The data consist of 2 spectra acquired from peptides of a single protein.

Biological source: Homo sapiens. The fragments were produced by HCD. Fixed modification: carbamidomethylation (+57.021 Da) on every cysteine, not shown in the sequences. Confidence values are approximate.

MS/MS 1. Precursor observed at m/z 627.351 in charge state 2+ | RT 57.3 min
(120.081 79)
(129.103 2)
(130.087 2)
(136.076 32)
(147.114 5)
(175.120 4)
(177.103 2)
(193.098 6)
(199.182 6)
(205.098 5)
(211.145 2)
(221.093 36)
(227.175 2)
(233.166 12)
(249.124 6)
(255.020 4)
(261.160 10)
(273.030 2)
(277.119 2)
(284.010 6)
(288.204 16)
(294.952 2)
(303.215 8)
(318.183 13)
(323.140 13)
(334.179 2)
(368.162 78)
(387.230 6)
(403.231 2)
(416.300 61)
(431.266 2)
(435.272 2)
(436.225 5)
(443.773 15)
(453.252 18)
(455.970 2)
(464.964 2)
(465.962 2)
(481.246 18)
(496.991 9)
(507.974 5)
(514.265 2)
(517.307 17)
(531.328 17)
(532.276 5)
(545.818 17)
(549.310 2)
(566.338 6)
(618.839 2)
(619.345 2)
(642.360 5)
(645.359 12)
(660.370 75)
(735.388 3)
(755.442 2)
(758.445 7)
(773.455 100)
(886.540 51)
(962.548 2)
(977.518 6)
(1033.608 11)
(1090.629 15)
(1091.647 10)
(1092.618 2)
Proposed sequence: YGFLIEDIRK (prob. 0.99)
Peak identities: {"imm. F": 120.08, "y1-H2O": 129.10, "y1-NH3": 130.09, "imm. Y": 136.08, "y1": 147.11, "int GF-CO": 177.10, "a2": 193.10, "int LI-CO": 199.18, "int GF": 205.10, "b2": 221.09, "int LI": 227.18, "int FL-CO": 233.17, "int FL": 261.16, "y2": 303.22, "int GFL": 318.18, "b3": 368.16, "y6++": 387.23, "y3": 416.30, "int GFLI": 431.27, "y7++": 443.77, "a4": 453.25, "b4": 481.25, "int EDIR": 514.27, "y8++": 517.31, "y4": 531.33, "y9++": 545.82, "parent-NH3++": 618.84, "parent-NH3++ iso1": 619.35, "y5-H2O": 642.36, "y5": 660.37, "y6-H2O": 755.44, "y6": 773.46, "y7": 886.54, "y8": 1033.61, "y9": 1090.63}

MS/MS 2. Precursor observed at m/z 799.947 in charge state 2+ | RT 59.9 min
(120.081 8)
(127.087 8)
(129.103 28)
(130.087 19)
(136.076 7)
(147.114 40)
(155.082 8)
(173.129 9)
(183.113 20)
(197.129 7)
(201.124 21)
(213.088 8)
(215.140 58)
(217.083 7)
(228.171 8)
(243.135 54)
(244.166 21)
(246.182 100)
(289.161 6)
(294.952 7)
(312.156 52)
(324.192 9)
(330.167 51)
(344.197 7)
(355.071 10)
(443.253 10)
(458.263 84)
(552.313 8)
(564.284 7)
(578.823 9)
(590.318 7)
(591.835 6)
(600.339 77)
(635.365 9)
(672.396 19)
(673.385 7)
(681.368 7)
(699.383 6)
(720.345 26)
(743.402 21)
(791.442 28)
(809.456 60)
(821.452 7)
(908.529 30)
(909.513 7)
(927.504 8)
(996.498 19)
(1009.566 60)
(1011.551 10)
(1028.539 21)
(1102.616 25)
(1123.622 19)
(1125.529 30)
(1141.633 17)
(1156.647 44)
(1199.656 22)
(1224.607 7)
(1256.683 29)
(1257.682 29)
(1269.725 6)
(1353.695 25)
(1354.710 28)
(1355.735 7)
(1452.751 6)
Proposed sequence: LSELFTVHTLPDVK (prob. 0.99)
Peak identities: {"imm. F": 120.08, "y1-H2O": 129.10, "y1-NH3": 130.09, "y1": 147.11, "a2": 173.13, "b2-H2O": 183.11, "int TL-H2O": 197.13, "b2": 201.12, "int PD": 213.09, "int TL": 215.14, "int SE": 217.08, "y2-H2O": 228.17, "int EL": 243.14, "y2": 246.18, "b3-H2O": 312.16, "b3": 330.17, "b4": 443.25, "y4": 458.26, "y10++": 578.82, "b5": 590.32, "y11++": 635.37, "y6": 672.40, "y13++": 743.40, "parent-NH3++": 791.44, "y7": 809.46, "y8": 908.53, "b8": 927.50, "y9": 1009.57, "b9": 1028.54, "b10-H2O": 1123.62, "b10": 1141.63, "y10": 1156.65, "y11": 1269.73, "b12": 1353.70, "b12 iso1": 1354.71}

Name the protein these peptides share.
G2/M phase-specific E3 ubiquitin-protein ligase (G2E3, Q7L622).

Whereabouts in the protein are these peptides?
YGFLIEDIRK (62-71), LSELFTVHTLPDVK (595-608).

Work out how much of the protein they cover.
Sequence coverage: 24/706 residues, 3%.